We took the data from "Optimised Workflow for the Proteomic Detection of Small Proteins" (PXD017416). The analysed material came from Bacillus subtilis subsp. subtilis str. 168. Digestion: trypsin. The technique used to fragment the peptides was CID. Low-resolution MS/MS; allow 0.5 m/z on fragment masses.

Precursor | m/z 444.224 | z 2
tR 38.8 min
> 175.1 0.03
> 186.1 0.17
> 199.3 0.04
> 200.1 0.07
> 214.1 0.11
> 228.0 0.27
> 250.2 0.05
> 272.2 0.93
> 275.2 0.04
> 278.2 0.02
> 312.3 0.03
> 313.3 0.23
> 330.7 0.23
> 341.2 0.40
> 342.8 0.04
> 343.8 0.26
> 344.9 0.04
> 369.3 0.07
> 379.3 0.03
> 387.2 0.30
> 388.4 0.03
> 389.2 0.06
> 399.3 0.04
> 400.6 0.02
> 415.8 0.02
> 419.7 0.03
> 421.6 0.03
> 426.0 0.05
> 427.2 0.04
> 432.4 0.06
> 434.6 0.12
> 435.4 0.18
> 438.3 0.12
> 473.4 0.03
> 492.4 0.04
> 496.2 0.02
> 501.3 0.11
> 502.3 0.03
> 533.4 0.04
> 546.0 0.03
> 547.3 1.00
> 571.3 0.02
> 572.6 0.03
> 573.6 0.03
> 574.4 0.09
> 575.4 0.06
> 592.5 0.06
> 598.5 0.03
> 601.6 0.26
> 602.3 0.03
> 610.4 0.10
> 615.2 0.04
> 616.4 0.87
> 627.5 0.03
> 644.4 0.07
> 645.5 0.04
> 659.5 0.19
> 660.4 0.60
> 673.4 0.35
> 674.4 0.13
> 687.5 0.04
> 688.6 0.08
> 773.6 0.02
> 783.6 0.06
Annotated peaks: 547.3 y4 | 272.2 y2 | 616.4 b6 | 660.4 y5 | 341.2 b4 | 387.2 y3 | 228.0 b3 | 313.3 a4 | 330.7 y5^2 | 435.4 parent-18^2 | 501.3 b5 | 200.1 a3 | 369.3 y3-18 | 388.4 y3+i | 175.1 y1 | 502.3 b5+i
Peptide: GGIIC[Carbamidomethyl]DPR (confidence 0.99)
Mods: carbamidomethylation on C5; Backbone bonds with an ion: 5 of 7; Organism: Bacillus subtilis; Precursor neutral mass: 886.433 Da; Residues whose order the peaks leave open: G1-I3